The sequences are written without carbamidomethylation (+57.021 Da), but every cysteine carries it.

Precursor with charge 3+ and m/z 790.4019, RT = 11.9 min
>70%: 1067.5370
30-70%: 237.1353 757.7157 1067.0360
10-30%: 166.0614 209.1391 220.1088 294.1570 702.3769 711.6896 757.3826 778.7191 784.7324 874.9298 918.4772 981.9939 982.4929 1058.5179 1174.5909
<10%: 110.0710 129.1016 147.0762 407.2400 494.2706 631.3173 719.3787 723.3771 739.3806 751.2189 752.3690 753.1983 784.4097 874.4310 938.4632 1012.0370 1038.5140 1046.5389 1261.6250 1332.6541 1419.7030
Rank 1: VHGLSKEQASASGAQKGRTQGGSQ
Match confidence: near certain
Elemental formula: C95H161N35O36; Error: -0.2 ppm; Order not fixed by the main ion series: E7-A9, G13-A14, K16-S23
Matched peaks:
* 110.0710 = imm(H)
* 147.0762 = y1
* 209.1391 = a2
* 237.1353 = b2
* 294.1570 = b3
* 407.2400 = b4
* 494.2706 = b5
* 631.3173 = y13(2+)
* 711.6896 = y22(3+)
* 757.3826 = y23(3+)
* 757.7157 = y23(3+) M+1
* 784.4097 = precursor-18(3+)
* 784.7324 = precursor-17(3+)
* 874.4310 = y18(2+)
* 874.9298 = y18(2+) M+1
* 918.4772 = y9
* 938.4632 = y19(2+)
* 981.9939 = y20(2+)
* 982.4929 = y20(2+) M+1
* 1038.5140 = y21(2+)
* 1046.5389 = y10
* 1058.5179 = y22-17(2+)
* 1067.0360 = y22(2+)
* 1067.5370 = y22(2+) M+1
* 1174.5909 = y12
* 1261.6250 = y13
* 1332.6541 = y14
* 1419.7030 = y15

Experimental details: The material is from Homo sapiens. Digested with chymotrypsin. The mass spectrometer was Orbitrap Fusion Lumos.